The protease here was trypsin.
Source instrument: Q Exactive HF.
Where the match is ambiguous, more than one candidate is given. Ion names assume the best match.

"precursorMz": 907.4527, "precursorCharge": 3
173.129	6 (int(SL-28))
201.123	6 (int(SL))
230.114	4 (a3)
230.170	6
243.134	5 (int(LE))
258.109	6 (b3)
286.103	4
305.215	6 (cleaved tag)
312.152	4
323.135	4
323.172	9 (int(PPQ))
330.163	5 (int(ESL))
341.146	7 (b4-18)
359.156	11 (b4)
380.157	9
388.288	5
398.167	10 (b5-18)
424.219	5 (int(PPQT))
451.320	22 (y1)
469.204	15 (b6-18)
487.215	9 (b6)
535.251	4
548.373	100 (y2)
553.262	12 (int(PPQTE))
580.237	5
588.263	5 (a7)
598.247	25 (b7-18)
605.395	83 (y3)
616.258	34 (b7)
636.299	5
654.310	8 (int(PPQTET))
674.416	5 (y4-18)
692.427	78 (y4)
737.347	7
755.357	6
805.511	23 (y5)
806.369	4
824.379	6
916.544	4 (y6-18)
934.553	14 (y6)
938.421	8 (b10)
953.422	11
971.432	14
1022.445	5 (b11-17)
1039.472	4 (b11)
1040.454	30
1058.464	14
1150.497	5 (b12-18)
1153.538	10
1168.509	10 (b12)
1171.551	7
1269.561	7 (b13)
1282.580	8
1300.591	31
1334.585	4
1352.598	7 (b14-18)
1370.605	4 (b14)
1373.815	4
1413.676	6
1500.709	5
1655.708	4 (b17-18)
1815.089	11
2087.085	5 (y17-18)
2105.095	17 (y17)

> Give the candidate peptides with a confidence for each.
EGATGAEPPQTETTSESLELSGPK(+304.21) (confidence 99%)

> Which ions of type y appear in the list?
y1, y2, y3, y4, y5, y6 and y17.

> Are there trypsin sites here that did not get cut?
Missed sites: 0.

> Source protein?
Ankyrin 2 (Ank2, F1M5N3), residues 3108 to 3131 (not unique: other genes encoding it, 1).

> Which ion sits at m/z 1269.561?
Peak m/z 1269.561 -> b13: the first 13 residues (EGATGAEPPQTET), charge 1+.